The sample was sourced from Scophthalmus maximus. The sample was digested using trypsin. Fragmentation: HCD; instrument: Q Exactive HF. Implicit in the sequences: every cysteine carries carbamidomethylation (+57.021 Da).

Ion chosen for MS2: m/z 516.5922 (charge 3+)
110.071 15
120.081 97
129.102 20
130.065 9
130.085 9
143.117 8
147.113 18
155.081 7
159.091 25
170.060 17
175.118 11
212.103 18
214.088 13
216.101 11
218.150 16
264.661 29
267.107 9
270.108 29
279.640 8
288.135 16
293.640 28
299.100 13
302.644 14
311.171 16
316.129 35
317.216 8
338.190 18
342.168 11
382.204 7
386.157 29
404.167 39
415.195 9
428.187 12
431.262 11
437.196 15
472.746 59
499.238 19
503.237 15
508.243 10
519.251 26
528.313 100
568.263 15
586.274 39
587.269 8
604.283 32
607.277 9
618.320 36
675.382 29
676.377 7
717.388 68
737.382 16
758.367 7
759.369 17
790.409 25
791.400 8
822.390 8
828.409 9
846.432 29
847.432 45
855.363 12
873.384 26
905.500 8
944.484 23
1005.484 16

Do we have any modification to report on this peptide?
No modifications to list.

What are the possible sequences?
* EHHISPGDFPNVAK (99%)

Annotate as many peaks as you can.
H immonium at 110.07, F immonium at 120.08, y1-H2O at 129.10, y1-NH3 at 130.09, y1 at 147.11, PG internal at 155.08, PN internal at 212.10, y2 at 218.15, y5++ at 264.66, b2 at 267.11, PGD internal at 270.11, b5-H2O++ at 293.64, b5++ at 302.64, PNV internal at 311.17, y3 at 317.22, b6-H2O++ at 342.17, y11+++ at 382.20, b3-H2O at 386.16, b3 at 404.17, b8-H2O++ at 428.19, y4 at 431.26, b8++ at 437.20, y9++ at 472.75, b4-H2O at 499.24, y5 at 528.31, b5-H2O at 586.27, b5 at 604.28, b11-H2O++ at 607.28, y6 at 675.38, y7 at 790.41, y8 at 847.43, b8 at 873.38, y9 at 944.48